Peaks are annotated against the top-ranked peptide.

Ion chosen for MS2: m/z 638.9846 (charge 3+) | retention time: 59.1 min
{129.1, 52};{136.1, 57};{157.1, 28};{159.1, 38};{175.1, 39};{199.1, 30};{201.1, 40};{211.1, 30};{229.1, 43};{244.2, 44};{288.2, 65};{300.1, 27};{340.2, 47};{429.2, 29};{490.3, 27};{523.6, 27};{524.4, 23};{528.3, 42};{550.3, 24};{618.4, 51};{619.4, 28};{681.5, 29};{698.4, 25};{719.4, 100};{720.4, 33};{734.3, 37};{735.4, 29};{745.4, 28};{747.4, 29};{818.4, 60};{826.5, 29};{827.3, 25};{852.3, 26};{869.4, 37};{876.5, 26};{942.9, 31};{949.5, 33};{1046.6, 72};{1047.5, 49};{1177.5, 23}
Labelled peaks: 175.1 (y1); 288.2 (y2); 490.3 (y4); 618.4 (y5); 719.4 (y6); 818.4 (y7); 949.5 (y8); 1046.6 (y9); 523.6 (y9(2+)); 1177.5 (y10); 528.3 (b5); 869.4 (b8); 157.1 (y1-18); 619.4 (y5 M+1); 720.4 (y6 M+1); 1047.5 (y9 M+1)
Candidate: TSPNQPIMPMVTQSDLR
Reliability: very high, 99%
Formula: C80H135N23O27S2; Precursor error: -1.0 ppm; Cleavages seen: 10 of 16; Organism: Mus musculus; Precursor neutral mass: 1913.932 Da; Order not shown by the fragments: T1-Q5, P6-I7, S14-D15

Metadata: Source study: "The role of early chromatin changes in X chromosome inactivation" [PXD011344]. Taxonomy: Mus musculus. Sample details: strain: TX1072 female embryonic stem cell line or derived clone; material: embryonic stem cell nuclear extract; extract: anti-FLAG immunoprecipitation, on-bead digest. The digesting enzyme was trypsin. Mass spectrometer: Orbitrap Fusion. Fragmentation method: HCD. Low-resolution MS/MS; allow 0.5 m/z on fragment masses.